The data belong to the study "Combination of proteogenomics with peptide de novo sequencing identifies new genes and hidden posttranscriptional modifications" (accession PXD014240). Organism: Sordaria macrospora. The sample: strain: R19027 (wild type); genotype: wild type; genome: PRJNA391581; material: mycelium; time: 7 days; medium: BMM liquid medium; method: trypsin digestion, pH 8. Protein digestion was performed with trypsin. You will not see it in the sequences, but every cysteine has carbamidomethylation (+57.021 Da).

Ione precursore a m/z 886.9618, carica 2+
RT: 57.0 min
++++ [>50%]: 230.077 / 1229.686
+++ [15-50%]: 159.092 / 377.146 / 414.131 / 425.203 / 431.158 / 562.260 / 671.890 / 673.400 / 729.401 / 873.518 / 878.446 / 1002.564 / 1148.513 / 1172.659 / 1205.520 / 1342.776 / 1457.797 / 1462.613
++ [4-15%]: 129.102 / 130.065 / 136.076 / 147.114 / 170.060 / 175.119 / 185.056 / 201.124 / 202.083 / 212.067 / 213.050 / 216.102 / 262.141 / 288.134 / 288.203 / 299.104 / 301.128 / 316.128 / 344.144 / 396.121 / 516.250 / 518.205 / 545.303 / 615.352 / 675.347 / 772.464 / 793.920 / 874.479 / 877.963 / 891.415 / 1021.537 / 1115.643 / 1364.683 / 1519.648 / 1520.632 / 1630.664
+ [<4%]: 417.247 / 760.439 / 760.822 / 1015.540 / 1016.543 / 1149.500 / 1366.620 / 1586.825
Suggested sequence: WEDIGGLETVKQELR
Probability correct: 0.99
PTMs: none; Molecular formula: C78H125N21O26; Intensity explained: 55%; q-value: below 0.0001; Residues the ladder does not order: none
Labelled peaks:
ion	m/z
immonium W	159.092
y_1	175.119
int TV	201.124
a_2	288.134
y_2	288.203
b_2	316.128
y_3	417.247
b_3	431.158
y_4	545.303
y_11^2	615.352
y_12^2	671.890
y_5	673.400
y_13^2	729.401
y_6	772.464
y_14^2	793.920
y_7	873.518
prec-18^2	877.963
prec-17^2	878.446
y_8	1002.564
y_9	1115.643
y_10	1172.659
y_11	1229.686
y_12	1342.776
y_13	1457.797
y_14	1586.825
Probable co-eluting peptide: DNFWEM[Oxidation]GDQGPCGPCSEIHYDK, 3+, precursor 886.68. Ions: y_1 147.114, b_2 230.077, y_2 262.141, b_3 377.146, y_3 425.203, y_4 562.260, y_5 675.347, y_7 891.415, y_10 1205.520, y_12 1462.613